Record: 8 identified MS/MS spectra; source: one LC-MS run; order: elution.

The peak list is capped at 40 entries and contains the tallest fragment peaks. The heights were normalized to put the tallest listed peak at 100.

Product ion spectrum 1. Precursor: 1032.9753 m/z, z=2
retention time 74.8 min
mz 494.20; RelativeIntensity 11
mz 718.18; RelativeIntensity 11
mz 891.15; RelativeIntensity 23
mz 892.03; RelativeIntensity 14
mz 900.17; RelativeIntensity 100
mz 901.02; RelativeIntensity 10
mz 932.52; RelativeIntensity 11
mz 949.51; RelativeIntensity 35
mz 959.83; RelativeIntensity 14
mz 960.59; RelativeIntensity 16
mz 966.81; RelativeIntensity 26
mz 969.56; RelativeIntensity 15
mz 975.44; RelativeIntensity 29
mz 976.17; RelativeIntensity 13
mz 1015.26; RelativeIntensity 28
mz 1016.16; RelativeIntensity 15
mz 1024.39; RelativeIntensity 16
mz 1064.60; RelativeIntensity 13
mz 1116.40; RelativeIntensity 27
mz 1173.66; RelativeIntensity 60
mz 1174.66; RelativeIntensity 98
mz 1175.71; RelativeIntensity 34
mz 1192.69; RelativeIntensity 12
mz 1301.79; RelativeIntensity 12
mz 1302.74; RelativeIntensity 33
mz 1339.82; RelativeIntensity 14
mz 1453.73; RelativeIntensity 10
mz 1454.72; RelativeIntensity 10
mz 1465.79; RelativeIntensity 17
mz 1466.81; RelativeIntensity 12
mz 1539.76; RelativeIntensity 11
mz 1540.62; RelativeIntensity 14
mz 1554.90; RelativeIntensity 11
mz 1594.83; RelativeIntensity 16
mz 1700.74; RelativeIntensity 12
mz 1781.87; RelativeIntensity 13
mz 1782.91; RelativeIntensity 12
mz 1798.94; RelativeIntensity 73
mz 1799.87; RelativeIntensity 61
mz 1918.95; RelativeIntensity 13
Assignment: HEPFTNFQDQNNVEAFK (0.99)
Calculated monoisotopic mass: 2063.9337 Da; Residues whose order the peaks leave open: H1-E2, P3-F4, Q10-V13, A15-F16
Ion assignments: 494.20 y4, 891.15 y15-H2O^2+, 900.17 y15^2+, 932.52 y8-NH3, 949.51 y8, 1064.60 y9, 1174.66 y10-H2O, 1175.71 y10-H2O M+1, 1192.69 y10, 1339.82 y11, 1453.73 y12, 1554.90 y13, 1700.74 b14, 1781.87 y15-NH3, 1782.91 y15-NH3 M+1, 1798.94 y15, 1799.87 y15 M+1, 1918.95 b16

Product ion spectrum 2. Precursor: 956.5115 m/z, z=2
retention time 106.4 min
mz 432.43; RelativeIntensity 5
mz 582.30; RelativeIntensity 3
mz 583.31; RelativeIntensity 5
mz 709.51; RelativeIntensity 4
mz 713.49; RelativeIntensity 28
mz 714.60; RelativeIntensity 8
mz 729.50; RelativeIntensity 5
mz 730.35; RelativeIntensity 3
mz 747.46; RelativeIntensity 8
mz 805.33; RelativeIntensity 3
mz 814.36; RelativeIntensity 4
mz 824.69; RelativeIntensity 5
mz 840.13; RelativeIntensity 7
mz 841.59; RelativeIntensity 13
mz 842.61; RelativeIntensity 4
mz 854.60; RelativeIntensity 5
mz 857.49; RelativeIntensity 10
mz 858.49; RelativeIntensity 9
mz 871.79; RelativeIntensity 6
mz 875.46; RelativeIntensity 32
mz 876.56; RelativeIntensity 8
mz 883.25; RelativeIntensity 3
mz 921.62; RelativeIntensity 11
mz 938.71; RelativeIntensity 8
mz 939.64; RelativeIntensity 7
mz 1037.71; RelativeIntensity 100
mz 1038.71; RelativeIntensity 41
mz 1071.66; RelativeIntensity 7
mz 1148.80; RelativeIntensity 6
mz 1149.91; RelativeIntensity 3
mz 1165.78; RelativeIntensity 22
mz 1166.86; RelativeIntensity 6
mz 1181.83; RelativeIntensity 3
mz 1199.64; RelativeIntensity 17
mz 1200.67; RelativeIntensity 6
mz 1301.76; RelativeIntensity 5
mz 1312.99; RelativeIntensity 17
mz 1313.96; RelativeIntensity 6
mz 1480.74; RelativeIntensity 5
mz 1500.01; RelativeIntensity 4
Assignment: GIDQGEFQPVQPLATIAK (0.90)
Calculated monoisotopic mass: 1911.0102 Da; Residues whose order the peaks leave open: G1-E6, P9-V10, P12-A14, T15-K18
Ion assignments: 432.43 y4, 582.30 b6-H2O, 583.31 b6-NH3, 713.49 y7, 714.60 y7 M+1, 729.50 b7-H2O, 747.46 b7, 824.69 y8-NH3, 841.59 y8, 842.61 y8 M+1, 857.49 b8-H2O, 875.46 b8, 876.56 b8 M+1, 1037.71 y10, 1038.71 y10 M+1, 1071.66 b10, 1148.80 y11-NH3, 1149.91 y11-NH3 M+1, 1165.78 y11, 1166.86 y11 M+1, 1199.64 b11, 1200.67 b11 M+1, 1312.99 y12, 1313.96 y12 M+1, 1480.74 b14

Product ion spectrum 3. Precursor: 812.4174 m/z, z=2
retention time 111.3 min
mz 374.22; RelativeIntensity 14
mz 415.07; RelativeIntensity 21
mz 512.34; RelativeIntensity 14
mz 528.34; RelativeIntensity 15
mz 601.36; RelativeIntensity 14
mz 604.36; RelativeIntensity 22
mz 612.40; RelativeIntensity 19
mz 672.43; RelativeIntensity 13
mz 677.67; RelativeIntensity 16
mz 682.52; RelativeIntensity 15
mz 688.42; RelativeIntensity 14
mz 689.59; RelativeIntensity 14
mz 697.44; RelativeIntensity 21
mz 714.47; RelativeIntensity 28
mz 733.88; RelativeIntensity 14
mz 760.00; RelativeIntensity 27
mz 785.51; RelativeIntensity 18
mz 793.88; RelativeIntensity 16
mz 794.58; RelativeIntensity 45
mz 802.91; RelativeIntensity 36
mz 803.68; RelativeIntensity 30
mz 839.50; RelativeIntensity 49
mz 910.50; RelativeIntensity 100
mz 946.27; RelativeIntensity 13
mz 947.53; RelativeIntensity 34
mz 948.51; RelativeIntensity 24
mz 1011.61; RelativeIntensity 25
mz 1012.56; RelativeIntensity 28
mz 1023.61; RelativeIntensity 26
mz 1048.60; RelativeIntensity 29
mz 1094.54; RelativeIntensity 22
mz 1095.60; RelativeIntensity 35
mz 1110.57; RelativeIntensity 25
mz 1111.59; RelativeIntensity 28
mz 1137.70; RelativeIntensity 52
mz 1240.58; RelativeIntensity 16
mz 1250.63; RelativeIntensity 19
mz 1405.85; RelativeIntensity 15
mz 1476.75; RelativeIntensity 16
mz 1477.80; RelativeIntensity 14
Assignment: MEIINIAGYTEIEK (0.99)
Calculated monoisotopic mass: 1622.8226 Da; Residues whose order the peaks leave open: M1-E2, G8-E13
Ion assignments: 374.22 b3, 512.34 y9^2+, 601.36 b5, 682.52 y12^2+, 697.44 b6-NH3, 714.47 b6, 785.51 b7, 802.91 parent-H2O^2+, 839.50 y7, 910.50 y8, 1023.61 y9, 1137.70 y10, 1250.63 y11, 1477.80 b13

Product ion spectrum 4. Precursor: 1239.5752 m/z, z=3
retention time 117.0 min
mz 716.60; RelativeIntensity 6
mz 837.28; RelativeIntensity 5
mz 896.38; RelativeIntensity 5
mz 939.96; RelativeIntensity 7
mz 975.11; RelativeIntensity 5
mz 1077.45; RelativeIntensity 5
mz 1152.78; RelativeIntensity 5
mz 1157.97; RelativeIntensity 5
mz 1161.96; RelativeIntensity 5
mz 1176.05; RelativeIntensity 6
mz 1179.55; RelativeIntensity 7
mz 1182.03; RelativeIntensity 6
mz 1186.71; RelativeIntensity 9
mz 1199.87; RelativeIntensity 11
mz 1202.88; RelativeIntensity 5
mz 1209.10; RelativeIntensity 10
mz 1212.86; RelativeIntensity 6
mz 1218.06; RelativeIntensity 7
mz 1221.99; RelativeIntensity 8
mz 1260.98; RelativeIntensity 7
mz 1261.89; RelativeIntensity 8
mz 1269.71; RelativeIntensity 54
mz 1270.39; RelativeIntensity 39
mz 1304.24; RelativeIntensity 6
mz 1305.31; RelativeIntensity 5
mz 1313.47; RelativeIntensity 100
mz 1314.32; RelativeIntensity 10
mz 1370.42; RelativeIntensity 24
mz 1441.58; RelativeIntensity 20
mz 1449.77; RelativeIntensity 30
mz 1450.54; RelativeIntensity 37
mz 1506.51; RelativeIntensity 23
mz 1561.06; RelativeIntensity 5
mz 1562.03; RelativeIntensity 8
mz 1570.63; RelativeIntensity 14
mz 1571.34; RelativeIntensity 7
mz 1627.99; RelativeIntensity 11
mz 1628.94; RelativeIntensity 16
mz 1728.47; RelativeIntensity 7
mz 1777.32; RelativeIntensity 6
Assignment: YVSLDQLC(+57.02)LSPQC(+57.02)GFASTEEGNKLTEEQQWAK (0.90)
Calculated monoisotopic mass: 3715.7134 Da; Residues whose order the peaks leave open: Y1-L4, C8-L9, P11-F15, A16-E20, G21-K32
Ion assignments: 716.60 y12^2+, 975.11 y17^2+, 1179.55 b10, 1269.71 y22^2+, 1304.24 y23-H2O^2+, 1313.47 y23^2+, 1449.77 y25^2+, 1506.51 y26^2+, 1570.63 y27^2+, 1627.99 y28^2+

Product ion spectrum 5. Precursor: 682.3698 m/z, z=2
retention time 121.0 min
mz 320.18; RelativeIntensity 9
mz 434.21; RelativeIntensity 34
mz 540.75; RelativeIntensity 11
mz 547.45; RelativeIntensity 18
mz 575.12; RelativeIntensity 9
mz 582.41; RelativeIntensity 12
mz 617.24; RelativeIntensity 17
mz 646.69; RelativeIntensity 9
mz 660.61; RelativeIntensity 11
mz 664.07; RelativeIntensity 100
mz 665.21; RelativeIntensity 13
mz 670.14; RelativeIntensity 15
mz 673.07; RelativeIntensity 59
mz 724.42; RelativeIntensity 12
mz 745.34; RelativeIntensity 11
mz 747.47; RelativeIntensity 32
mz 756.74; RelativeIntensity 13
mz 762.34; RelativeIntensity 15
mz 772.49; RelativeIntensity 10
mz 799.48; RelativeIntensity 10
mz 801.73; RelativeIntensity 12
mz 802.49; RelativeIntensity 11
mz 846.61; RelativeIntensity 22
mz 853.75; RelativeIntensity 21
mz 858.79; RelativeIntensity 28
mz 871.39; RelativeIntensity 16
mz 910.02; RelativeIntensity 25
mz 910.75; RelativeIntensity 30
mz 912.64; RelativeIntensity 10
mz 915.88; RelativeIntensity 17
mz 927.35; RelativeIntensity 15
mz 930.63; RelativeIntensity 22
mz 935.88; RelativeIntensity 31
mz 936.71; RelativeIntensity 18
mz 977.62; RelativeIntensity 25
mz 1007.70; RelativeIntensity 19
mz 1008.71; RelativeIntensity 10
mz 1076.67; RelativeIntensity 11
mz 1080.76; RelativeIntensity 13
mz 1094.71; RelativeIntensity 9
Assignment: SAEVMVSILGVMK (0.99)
Calculated monoisotopic mass: 1362.7251 Da; Residues whose order the peaks leave open: S1-E3, G10-K13
Ion assignments: 434.21 y4, 547.45 y5, 617.24 b6, 660.61 y6, 673.07 parent-H2O^2+, 747.47 y7, 799.48 b8-H2O, 846.61 y8, 912.64 b9-H2O, 930.63 b9, 977.62 y9, 1076.67 y10

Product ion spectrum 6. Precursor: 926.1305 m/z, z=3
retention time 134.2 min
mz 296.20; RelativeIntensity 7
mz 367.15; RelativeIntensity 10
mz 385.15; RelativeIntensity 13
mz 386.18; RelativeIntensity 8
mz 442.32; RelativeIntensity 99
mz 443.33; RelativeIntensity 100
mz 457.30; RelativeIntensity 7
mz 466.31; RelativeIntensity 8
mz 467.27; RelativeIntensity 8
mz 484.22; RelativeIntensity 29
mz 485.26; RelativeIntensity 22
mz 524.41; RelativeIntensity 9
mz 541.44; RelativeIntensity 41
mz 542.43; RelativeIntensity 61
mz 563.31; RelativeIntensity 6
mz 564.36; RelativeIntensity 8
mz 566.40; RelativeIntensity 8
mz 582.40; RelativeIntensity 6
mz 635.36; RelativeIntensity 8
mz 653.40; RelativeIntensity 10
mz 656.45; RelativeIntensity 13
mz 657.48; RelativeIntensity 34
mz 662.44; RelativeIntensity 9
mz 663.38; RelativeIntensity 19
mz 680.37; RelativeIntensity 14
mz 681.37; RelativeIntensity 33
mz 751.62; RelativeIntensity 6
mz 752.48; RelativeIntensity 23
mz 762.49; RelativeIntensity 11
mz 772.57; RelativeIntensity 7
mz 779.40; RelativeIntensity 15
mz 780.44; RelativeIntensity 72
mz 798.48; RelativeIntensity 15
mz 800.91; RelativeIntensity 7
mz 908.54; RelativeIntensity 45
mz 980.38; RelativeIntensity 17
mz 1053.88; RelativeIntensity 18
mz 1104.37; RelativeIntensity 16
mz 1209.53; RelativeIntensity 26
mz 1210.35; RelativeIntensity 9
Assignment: MGGNPLTFSGLTGVGDLIVTC(+57.02)TSVHSR (0.90)
Calculated monoisotopic mass: 2775.3684 Da; Residues whose order the peaks leave open: M1-N4, S9-G13, V14-R27
Ion assignments: 457.30 b5, 653.40 b7-H2O, 772.57 y14^2+, 980.38 y19^2+, 1053.88 y20^2+, 1104.37 y21^2+, 1209.53 y23^2+

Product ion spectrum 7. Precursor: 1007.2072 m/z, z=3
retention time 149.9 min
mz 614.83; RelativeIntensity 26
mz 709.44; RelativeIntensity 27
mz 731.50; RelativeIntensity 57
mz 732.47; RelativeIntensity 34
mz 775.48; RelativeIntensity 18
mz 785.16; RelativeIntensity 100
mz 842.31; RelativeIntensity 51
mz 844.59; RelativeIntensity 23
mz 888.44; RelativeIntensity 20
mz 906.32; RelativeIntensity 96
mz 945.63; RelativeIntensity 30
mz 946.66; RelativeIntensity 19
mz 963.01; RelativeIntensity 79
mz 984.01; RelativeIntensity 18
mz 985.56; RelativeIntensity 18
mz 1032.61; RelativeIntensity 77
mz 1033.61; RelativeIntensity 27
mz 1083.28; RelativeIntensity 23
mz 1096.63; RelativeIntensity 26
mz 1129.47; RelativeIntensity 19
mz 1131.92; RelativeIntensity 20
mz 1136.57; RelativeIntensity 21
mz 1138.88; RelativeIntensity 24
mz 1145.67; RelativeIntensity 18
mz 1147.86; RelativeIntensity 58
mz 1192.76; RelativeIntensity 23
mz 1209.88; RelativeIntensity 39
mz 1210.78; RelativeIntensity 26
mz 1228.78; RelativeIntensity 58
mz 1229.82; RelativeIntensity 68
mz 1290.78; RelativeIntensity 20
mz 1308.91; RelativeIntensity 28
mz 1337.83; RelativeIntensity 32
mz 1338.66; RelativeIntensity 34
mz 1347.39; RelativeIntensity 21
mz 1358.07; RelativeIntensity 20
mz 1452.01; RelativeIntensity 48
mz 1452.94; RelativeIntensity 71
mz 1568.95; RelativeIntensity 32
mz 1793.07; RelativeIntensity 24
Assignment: SQLLTAIQQLIQNPDQPVSTINLVDDR (0.99)
Calculated monoisotopic mass: 3018.5986 Da; Residues whose order the peaks leave open: S1-Q8, Q9-L10, P14-Q16, P17-V18, N22-R27
Ion assignments: 731.50 y6, 732.47 y6 M+1, 785.16 y14^2+, 842.31 y15^2+, 844.59 y7, 906.32 y16^2+, 945.63 y8, 946.66 y8 M+1, 1032.61 y9, 1033.61 y9 M+1, 1083.28 y19^2+, 1096.63 b10, 1192.76 b11-NH3, 1209.88 b11, 1228.78 y11, 1337.83 b12, 1452.01 b13, 1568.95 y14

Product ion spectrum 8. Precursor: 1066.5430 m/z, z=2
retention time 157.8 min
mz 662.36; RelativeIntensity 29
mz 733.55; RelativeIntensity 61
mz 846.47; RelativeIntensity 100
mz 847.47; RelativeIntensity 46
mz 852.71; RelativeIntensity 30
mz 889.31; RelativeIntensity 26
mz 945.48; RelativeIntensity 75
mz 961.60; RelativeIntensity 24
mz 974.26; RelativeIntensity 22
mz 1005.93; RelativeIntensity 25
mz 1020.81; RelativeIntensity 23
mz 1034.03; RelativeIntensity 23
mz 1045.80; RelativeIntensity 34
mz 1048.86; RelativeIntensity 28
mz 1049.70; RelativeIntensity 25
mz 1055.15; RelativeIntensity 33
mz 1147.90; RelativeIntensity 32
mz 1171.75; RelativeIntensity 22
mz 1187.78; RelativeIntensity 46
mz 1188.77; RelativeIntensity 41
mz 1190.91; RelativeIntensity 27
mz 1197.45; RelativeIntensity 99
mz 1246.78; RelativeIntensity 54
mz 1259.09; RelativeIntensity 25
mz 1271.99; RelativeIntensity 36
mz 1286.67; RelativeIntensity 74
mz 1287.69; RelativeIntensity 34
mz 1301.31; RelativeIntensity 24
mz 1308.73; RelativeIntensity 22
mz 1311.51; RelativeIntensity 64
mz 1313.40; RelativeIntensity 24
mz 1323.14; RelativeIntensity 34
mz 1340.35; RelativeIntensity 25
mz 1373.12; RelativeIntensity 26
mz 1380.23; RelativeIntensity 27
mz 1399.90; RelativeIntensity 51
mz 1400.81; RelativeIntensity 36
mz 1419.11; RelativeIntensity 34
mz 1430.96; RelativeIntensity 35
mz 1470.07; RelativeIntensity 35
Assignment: (-17.03)-QDLSQFGDSLLVIADESLAK (0.90)
Calculated monoisotopic mass: 2131.0685 Da; Residues whose order the peaks leave open: Q1-F6, G7-S9, D15-K20
Ion assignments: 662.36 y6, 733.55 y7, 846.47 y8, 847.47 y8 M+1, 945.48 y9, 961.60 b9, 1171.75 y11, 1187.78 b11, 1188.77 b11 M+1, 1286.67 b12, 1287.69 b12 M+1, 1399.90 b13, 1400.81 b13 M+1, 1430.96 y14

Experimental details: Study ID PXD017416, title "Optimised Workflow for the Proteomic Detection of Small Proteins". Biological source: Bacillus subtilis subsp. subtilis str. 168. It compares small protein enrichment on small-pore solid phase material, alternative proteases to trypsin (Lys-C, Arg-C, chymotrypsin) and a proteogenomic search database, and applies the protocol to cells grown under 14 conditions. Experimental condition: strain: 168 trp+; material: cells; extract: trypsin digest; method: LTQ Orbitrap Elite, CID. Digested with trypsin. The spectra were recorded with CID fragmentation. Fragments were measured at unit resolution, so match them within 0.5 m/z.